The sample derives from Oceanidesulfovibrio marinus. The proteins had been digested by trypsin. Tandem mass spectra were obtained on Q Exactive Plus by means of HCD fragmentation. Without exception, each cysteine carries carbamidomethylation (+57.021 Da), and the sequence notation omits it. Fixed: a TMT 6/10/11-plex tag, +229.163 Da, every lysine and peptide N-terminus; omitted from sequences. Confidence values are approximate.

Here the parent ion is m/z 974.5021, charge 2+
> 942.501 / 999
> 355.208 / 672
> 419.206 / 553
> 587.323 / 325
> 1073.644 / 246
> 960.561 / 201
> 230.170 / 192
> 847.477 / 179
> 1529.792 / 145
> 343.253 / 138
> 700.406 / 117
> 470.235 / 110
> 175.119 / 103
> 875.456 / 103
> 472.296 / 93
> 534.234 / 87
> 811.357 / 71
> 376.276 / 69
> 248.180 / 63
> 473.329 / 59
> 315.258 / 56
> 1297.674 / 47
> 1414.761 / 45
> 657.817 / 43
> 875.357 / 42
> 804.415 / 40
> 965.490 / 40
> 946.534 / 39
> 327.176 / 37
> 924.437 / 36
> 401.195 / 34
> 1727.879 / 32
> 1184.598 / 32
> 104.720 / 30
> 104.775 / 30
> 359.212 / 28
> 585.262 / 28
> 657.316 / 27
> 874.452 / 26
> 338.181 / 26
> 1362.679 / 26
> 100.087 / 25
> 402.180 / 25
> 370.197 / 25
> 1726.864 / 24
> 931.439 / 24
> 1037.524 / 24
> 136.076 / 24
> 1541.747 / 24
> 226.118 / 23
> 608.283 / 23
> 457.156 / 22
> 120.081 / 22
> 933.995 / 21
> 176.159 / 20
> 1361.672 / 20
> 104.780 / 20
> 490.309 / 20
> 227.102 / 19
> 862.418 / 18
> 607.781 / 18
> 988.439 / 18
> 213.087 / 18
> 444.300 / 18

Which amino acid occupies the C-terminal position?
Arginine [R].

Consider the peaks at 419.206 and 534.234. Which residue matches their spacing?
The difference is 115.028, which corresponds to aspartate (D), residue mass 115.027.

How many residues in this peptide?
Its length is 14 residues.

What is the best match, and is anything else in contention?
IEDIFILPEDDPM[Oxidation]R (0.99)

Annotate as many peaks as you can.
175.12 = y1, 419.21 = y3, 534.23 = y4, 875.36 = y7, 988.44 = y8, 1361.67 = y11, 343.25 = b1, 472.30 = b2, 587.32 = b3, 700.41 = b4, 847.48 = b5, 960.56 = b6, 1073.64 = b7, 1414.76 = b10, 1529.79 = b11, 355.21 = y3-64, 401.20 = y3-18, 402.18 = y3-17, 470.24 = y4-64, 585.26 = y5-64, 811.36 = y7-64, 924.44 = y8-64, 1037.52 = y9-64, 1184.60 = y10-64, 1297.67 = y11-64, 1541.75 = y13-64, 315.26 = a1, 444.30 = a2, 942.50 = parent-64^2, 965.49 = parent-18^2, 213.09 = internal DP, 227.10 = internal PE, 457.16 = internal PEDD, 120.08 = F immonium, 230.17 = cleaved tag, 1362.68 = y11 isotope